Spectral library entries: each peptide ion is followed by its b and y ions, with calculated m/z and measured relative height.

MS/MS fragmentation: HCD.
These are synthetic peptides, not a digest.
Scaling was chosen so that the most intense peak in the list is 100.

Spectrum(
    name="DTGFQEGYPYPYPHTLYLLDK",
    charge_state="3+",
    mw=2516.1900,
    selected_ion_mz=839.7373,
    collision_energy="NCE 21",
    mz_values=np.array([147.11, 217.08, 262.14, 274.10, 375.22, 421.17, 501.78, 549.23, 550.31, 631.84, 651.37, 678.27, 680.37, 735.29, 761.90, 810.43, 891.96, 898.36, 920.47, 984.99, 1049.02, 1099.61, 1122.55, 1151.06, 1158.47, 1262.68, 1359.73, 1619.85]),
    intensity_values=np.array([3, 9, 1, 9, 2, 17, 1, 12, 10, 2, 1, 16, 30, 5, 5, 100, 14, 20, 47, 37, 27, 8, 2, 9, 3, 1, 8, 2]),
    ann=["y1", "b2", "y2", "b3", "y3", "b4", "y8²⁺", "b5", "y9²⁺", "y10²⁺", "y5", "b6", "y11²⁺", "b7", "y12²⁺", "y13²⁺", "y14²⁺", "b8", "y15²⁺", "y16²⁺", "y17²⁺", "y9", "y18²⁺", "y19²⁺", "b10", "y10", "y11", "y13"]
)

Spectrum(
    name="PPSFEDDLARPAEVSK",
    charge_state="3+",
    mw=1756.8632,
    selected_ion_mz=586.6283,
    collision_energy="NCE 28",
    mz_values=np.array([147.11, 195.11, 234.14, 333.21, 485.79, 543.30, 600.81, 630.35, 665.34, 673.28, 713.34, 738.87, 762.87, 782.39, 786.45, 788.31, 806.39, 830.91]),
    intensity_values=np.array([24, 7, 19, 11, 43, 22, 6, 9, 11, 7, 29, 17, 30, 40, 20, 15, 29, 100]),
    ann=["y1", "b2", "y2", "y3", "y9²⁺", "y10²⁺", "y11²⁺", "y6", "y12²⁺", "b6", "b13²⁺", "y13²⁺", "b14²⁺", "y14²⁺", "y7", "b7", "b15²⁺", "y15²⁺"]
)

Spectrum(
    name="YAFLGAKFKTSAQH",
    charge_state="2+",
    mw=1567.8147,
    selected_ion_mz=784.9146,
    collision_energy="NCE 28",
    mz_values=np.array([156.08, 235.11, 284.14, 355.17, 382.18, 442.20, 473.76, 495.26, 509.28, 537.79, 543.25, 552.28, 594.33, 623.32, 643.35, 667.86, 671.35, 703.38, 707.38, 751.41, 818.42, 898.48, 946.51, 1017.55, 1026.58, 1074.57, 1127.62, 1187.65, 1214.66, 1285.69, 1334.72, 1413.75]),
    intensity_values=np.array([100, 35, 9, 8, 50, 9, 2, 6, 2, 14, 13, 5, 26, 10, 1, 48, 12, 15, 8, 5, 28, 10, 19, 12, 7, 45, 4, 12, 3, 11, 4, 39]),
    ann=["y1", "b2", "y2", "y3", "b3", "y4", "y8²⁺", "b4", "y9²⁺", "y10²⁺", "y5", "b5", "y11²⁺", "b6", "b12²⁺", "y12²⁺", "y6", "y13²⁺", "b13²⁺", "b7", "y7", "b8", "y8", "y9", "b9", "y10", "b10", "y11", "b11", "b12", "y12", "b13"]
)

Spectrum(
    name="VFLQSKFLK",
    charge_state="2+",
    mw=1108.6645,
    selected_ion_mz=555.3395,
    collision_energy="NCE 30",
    mz_values=np.array([147.11, 247.14, 260.20, 360.23, 375.73, 407.27, 432.27, 488.29, 505.81, 535.36, 575.32, 622.39, 703.41, 750.45, 850.48, 863.53, 963.57, 1010.60]),
    intensity_values=np.array([29, 75, 10, 9, 2, 10, 46, 3, 63, 6, 3, 34, 3, 54, 7, 100, 6, 20]),
    ann=["y1", "b2", "y2", "b3", "y6²⁺", "y3", "y7²⁺", "b4", "y8²⁺", "y4", "b5", "y5", "b6", "y6", "b7", "y7", "b8", "y8"]
)

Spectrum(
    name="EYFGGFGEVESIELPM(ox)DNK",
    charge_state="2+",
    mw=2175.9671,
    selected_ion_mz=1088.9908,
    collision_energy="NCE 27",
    mz_values=np.array([147.11, 261.16, 293.11, 376.18, 440.18, 497.20, 523.22, 554.22, 620.27, 701.29, 733.35, 758.31, 812.38, 862.40, 887.36, 942.94, 975.48, 986.43, 1024.47, 1062.51, 1115.47, 1191.56, 1202.50, 1290.62, 1315.58, 1419.67, 1444.63, 1476.69, 1557.71, 1623.76, 1680.78, 1737.80, 1884.87]),
    intensity_values=np.array([1, 5, 11, 5, 3, 1, 3, 4, 100, 5, 21, 3, 1, 21, 6, 5, 7, 6, 1, 15, 3, 16, 2, 12, 1, 4, 3, 13, 3, 3, 2, 3, 1]),
    ann=["y1", "y2", "b2", "y3", "b3", "b4", "y4", "b5", "y5", "b6", "y6", "b7", "y14²⁺", "y7", "b8", "y17²⁺", "y8", "b9", "y18²⁺", "y9", "b10", "y10", "b11", "y11", "b12", "y12", "b13", "y13", "b14", "y14", "y15", "y16", "y17"]
)